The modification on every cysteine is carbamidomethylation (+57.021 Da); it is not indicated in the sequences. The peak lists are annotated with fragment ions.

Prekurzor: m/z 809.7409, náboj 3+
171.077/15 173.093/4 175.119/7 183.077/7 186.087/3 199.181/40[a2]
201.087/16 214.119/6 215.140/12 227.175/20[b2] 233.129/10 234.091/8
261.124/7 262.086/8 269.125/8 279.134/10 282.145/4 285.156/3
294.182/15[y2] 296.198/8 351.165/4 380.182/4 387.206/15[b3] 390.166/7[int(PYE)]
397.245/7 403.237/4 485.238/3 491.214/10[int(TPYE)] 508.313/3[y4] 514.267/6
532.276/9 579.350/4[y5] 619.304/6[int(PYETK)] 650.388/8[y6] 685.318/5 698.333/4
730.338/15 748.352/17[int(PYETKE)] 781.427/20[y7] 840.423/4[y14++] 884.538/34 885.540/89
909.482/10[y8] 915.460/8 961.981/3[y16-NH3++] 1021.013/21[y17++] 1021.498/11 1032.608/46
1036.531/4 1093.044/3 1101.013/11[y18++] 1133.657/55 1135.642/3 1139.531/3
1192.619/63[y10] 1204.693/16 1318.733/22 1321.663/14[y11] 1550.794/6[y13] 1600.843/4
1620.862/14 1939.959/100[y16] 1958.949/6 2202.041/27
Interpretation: LLCTPYETKEPWQMAATLFK
Est. probability: 99%
Could also be: none in contention
Chemical formula: C112H171N25O31S2
Theoretical neutral mass: 2426.2014 Da
Precursor error: -0.2 ppm
Intensity explained: 42%
Bond coverage: 13 of 19
Protein: Decapping nuclease (NEMVEDRAFT_v1g143699, A7T2Z4)
Location: 114-133

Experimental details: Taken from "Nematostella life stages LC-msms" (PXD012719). This sample is of Nematostella vectensis origin. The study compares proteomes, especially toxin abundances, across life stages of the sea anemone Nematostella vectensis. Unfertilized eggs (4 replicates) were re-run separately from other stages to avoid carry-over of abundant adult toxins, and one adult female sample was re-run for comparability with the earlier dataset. Protease: trypsin. Recorded on Q Exactive. Fragments with a clear isotope pattern were recalculated as singly charged ions.